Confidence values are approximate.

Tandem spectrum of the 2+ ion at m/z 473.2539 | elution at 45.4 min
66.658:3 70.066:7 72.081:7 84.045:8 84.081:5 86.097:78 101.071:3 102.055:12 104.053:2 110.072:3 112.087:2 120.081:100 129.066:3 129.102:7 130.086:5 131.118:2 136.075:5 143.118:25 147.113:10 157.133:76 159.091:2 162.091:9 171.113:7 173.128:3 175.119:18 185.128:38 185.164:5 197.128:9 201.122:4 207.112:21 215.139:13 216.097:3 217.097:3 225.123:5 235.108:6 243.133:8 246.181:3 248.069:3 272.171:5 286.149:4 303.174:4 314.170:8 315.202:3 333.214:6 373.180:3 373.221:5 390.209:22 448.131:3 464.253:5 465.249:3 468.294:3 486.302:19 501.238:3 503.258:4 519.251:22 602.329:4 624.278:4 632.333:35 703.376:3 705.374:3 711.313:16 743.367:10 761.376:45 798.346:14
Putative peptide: ALELESQR
Probability correct: 99%
Molecular formula: C39H68N12O15
Monoisotopic mass: 944.4927 Da
Precursor mass error: +0.6 ppm
Bonds covered: 6 of 7
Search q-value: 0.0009
Protein match: Tumor necrosis factor alpha-induced protein 2 (Tnfaip2, Q61333)
Location: 372-379
Order taken from the database: A1-L2
Identified fragments:
mz,ion
86.10,L/I immonium
157.13,a2
761.38,y6
185.13,b2
632.33,y5
390.21,y3
519.25,y4
175.12,y1
215.14,int LE-28
102.06,E immonium
743.37,y6-18
84.05,E-18 immonium
314.17,b3
243.13,int LE
225.12,int LE-18
303.17,y2
286.15,y2-17
101.07,Q immonium
216.10,int SQ
373.18,y3-17
501.24,y4-18
112.09,R-17 immonium

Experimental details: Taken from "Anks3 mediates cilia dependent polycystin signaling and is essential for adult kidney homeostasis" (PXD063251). Sample organism: Mus musculus. Experimental condition: strain: Pkd1 flox/flox; Pax8rtTA; TetOCre; material: primary kidney cell culture; extract: anti-Anks3 immunoprecipitate, 75 kDa gel band. The sample was digested using trypsin. Acquired on Q Exactive Plus.